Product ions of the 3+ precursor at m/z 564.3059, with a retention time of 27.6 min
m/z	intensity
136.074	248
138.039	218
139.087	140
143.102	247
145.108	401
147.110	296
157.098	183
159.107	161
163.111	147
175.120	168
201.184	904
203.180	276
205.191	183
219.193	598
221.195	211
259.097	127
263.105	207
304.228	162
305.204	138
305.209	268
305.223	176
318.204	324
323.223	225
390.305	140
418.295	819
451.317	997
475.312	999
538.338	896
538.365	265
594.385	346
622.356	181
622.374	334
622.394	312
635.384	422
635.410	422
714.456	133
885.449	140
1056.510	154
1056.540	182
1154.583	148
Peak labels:
451.317	y1 +K[iTRAQ8plex]
635.410	y3 +PS
318.204	y3^2
418.295	b1 +[iTRAQ8plex]-L
475.312	b2 +G
622.394	b3 +F
1056.540	b7
390.305	a1
594.385	a3
305.209	cleaved tag
Peptide: [iTRAQ8plex]-LGFFDGDPSK[iTRAQ8plex]
Reliability: highly likely, 95%
Modifications: an iTRAQ 8-plex tag on the N-terminus and an iTRAQ 8-plex tag on K10
Calculated monoisotopic mass: 1689.9187 Da
Precursor error: -13.5 ppm
Explained intensity: 37%
Cleavages seen: 5 of 9
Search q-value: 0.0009
Precursor neutral mass: 1689.896 Da

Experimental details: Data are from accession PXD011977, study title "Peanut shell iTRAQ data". Biological source: Arachis hypogaea. Experimental condition: run type: fraction series; material: shell; extract: high-pH reversed-phase peptide fraction; itraq channels: mixed treatment conditions. Protein cleavage by trypsin. Acquired on TripleTOF 5600.